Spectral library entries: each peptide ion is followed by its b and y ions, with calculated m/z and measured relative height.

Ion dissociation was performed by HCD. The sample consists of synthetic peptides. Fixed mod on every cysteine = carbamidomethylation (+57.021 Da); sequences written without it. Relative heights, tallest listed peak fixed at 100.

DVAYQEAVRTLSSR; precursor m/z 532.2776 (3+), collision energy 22
- 175.119   1 y1
- 215.103   20 b2
- 262.151   1 y2
- 286.140   8 b3
- 349.183   1 y3
- 360.212   1 y6^2
- 409.746   1 y7^2
- 445.264   1 y8^2
- 449.203   1 b4
- 462.267   1 y4
- 509.786   4 y9^2
- 516.759   1 b9^2
- 563.315   1 y5
- 567.283   1 b10^2
- 573.815   15 y10^2
- 577.262   1 b5
- 623.825   1 b11^2
- 655.347   29 y11^2
- 690.865   100 y12^2
- 706.304   1 b6
- 740.399   1 y13^2
- 777.341   1 b7

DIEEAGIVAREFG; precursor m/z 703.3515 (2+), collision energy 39
- 223.108   8 y2
- 229.118   78 b2
- 352.150   2 y3
- 358.161   31 b3
- 487.203   11 b4
- 508.251   21 y4
- 579.289   50 y5
- 615.262   7 b6
- 678.357   82 y6
- 791.441   23 y7
- 848.462   100 y8
- 919.500   69 y9
- 1048.542   35 y10
- 1054.553   3 b10
- 1177.585   28 y11
- 1183.595   2 b11

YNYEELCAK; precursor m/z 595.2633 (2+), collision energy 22
- 147.113   6 y1
- 218.150   8 y2
- 278.114   100 b2
- 375.179   1 y6^2
- 378.181   17 y3
- 441.177   14 b3
- 456.710   12 y7^2
- 491.265   18 y4
- 513.732   6 y8^2
- 570.219   5 b4
- 620.307   35 y5
- 699.262   2 b5
- 749.350   34 y6
- 812.346   1 b6
- 912.413   74 y7
- 972.377   1 b7
- 1026.456   13 y8
- 1043.414   1 b8

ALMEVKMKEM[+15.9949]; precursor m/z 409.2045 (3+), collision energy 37
- 166.053   48 y1
- 185.128   25 b2
- 295.096   26 y2
- 341.667   14 y5^2
- 391.201   12 y6^2
- 423.191   81 y3
- 455.722   4 y7^2
- 521.242   12 y8^2
- 554.231   100 y4
- 682.326   70 y5
- 781.395   34 y6
- 910.437   15 y7
- 1041.478   2 y8

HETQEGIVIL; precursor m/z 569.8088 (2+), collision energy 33
- 132.102   21 y1
- 245.186   33 y2
- 267.109   9 b2
- 313.132   3 b5^2
- 341.643   11 b6^2
- 398.185   5 b7^2
- 496.215   5 b4
- 625.258   9 b5
- 682.279   54 b6
- 795.363   100 b7
- 894.432   78 b8
- 1007.516   5 b9

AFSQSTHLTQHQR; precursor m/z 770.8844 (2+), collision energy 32
- 175.119   25 y1
- 219.113   36 b2
- 303.178   21 y2
- 306.145   11 b3
- 440.236   30 y3
- 460.246   26 y7^2
- 510.770   11 y8^2
- 554.286   29 y9^2
- 568.295   23 y4
- 618.316   12 y10^2
- 661.832   80 y11^2
- 669.343   100 y5
- 735.366   37 y12^2
- 759.342   19 b7
- 782.427   76 y6
- 872.426   29 b8
- 919.486   79 y7
- 1020.533   48 y8
- 1101.532   10 b10
- 1107.565   62 y9
- 1235.624   12 y10
- 1322.656   28 y11
- 1366.650   9 b12

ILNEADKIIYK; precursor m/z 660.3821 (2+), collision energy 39
- 147.113   78 y1
- 227.175   63 b2
- 310.176   100 y2
- 341.218   19 b3
- 390.237   6 y6^2
- 423.260   41 y3
- 425.755   5 y7^2
- 470.261   6 b4
- 490.277   4 y8^2
- 536.344   30 y4
- 547.298   13 y9^2
- 603.840   6 y10^2
- 656.325   8 b6
- 664.439   24 y5
- 779.466   21 y6
- 784.420   55 b7
- 850.503   30 y7
- 897.504   26 b8
- 979.546   17 y8
- 1010.588   4 b9
- 1093.589   26 y9
- 1206.673   5 y10

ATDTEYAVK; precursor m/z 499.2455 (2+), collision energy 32
- 147.113   26 y1
- 173.092   44 b2
- 246.181   18 y2
- 288.119   2 b3
- 317.218   19 y3
- 355.690   1 y6^2
- 389.167   3 b4
- 463.727   2 y8^2
- 480.282   30 y4
- 518.209   1 b5
- 609.324   18 y5
- 681.273   3 b6
- 710.372   51 y6
- 752.310   1 b7
- 825.399   100 y7
- 851.378   1 b8
- 926.447   15 y8

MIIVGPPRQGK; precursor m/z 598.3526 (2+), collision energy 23
- 147.113   6 y1
- 245.132   44 b2
- 358.216   52 b3
- 370.214   6 y7^2
- 419.748   22 y8^2
- 457.284   19 b4
- 476.290   66 y9^2
- 514.306   18 b5
- 682.399   59 y6
- 739.421   100 y7
- 838.489   55 y8
- 951.573   28 y9

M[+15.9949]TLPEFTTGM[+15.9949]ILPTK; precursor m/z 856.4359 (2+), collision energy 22
- 147.113   1 y1
- 248.160   1 y2
- 249.090   42 b2
- 345.213   22 y3
- 362.174   42 b3
- 458.297   4 y4
- 459.227   1 b4
- 571.381   1 y5
- 588.270   3 b5
- 675.852   21 y12^2
- 732.394   14 y13^2
- 735.338   3 b6
- 775.438   3 y7
- 836.386   1 b7
- 876.486   4 y8
- 937.434   1 b8
- 977.534   8 y9
- 1124.602   7 y10
- 1141.490   1 b10
- 1253.645   2 y11
- 1254.574   3 b11
- 1350.697   100 y12
- 1367.659   10 b12
- 1463.781   4 y13
- 1564.829   1 y14
- 1565.759   1 b14